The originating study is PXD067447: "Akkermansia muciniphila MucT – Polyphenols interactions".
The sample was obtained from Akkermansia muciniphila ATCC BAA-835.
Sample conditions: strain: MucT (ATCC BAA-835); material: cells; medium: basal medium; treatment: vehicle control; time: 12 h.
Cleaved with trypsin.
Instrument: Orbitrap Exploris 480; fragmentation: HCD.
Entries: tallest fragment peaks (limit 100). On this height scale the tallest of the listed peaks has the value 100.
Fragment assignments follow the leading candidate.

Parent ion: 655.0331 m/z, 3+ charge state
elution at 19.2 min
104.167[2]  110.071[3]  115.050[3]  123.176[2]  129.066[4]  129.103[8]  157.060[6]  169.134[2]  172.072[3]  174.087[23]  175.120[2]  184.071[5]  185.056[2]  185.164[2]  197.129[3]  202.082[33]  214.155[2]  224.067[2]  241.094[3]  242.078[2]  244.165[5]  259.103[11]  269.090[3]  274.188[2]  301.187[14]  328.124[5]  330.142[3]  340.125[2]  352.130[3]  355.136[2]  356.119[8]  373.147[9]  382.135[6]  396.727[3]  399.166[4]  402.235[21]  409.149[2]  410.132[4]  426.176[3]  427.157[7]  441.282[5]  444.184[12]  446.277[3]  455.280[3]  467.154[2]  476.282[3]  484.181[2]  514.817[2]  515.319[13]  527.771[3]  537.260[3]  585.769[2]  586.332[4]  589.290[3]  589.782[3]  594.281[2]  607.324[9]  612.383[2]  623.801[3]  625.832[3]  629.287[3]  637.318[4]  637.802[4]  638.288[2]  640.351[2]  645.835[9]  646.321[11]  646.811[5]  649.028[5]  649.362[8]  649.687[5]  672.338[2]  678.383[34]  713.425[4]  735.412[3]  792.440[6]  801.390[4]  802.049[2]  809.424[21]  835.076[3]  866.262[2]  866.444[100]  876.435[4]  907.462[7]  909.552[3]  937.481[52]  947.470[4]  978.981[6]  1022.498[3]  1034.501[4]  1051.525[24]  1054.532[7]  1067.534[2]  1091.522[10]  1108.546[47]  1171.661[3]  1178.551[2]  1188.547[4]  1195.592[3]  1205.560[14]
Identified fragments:
y1 +R: 175.120
y4 +STL: 476.282
y5 +M: 607.324
y6 +K: 735.412
y7 +G: 792.440
y7²⁺: 396.727
y8 +D: 907.462
y9 +F: 1054.532
y9²⁺: 527.771
y11²⁺ +PV: 625.832
b5: 612.383
b6 +T: 713.425
b8 +PV: 909.552
b8²⁺: 455.280
b10 +FD: 1171.661
b10²⁺: 586.332
b8-H2O²⁺: 446.277
a2: 185.164
prec-H2O³⁺: 649.028
prec-NH3³⁺: 649.362
Candidate: VIRDKTPVFDGKMSTLR [90%]
Mods: none
Elemental formula: C86H147N25O25S
Monoisotopic mass: 1962.0721 Da
Precursor mass error: +2.8 ppm
Share of listed intensity explained: 11%
Bond coverage: 9 of 16
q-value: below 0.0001
Protein: Translation initiation factor IF-2 (infB, B2UQQ3)
Position in protein: 624-640
Observed mass: 1962.077 Da
Residues whose order the peaks leave open: V1-K5, P7-V8, S14-L16
Further peaks fit a co-eluting peptide: NSGNAGMYITGPK (2+), giving b2 202.082, y2 244.165, b3 259.103, y3 301.187, b4 373.147, y4 402.235, b5 444.184, y5 515.319, y6 678.383, y7 809.424, y8 866.444, y9 937.481, y10 1051.525, y11 1108.546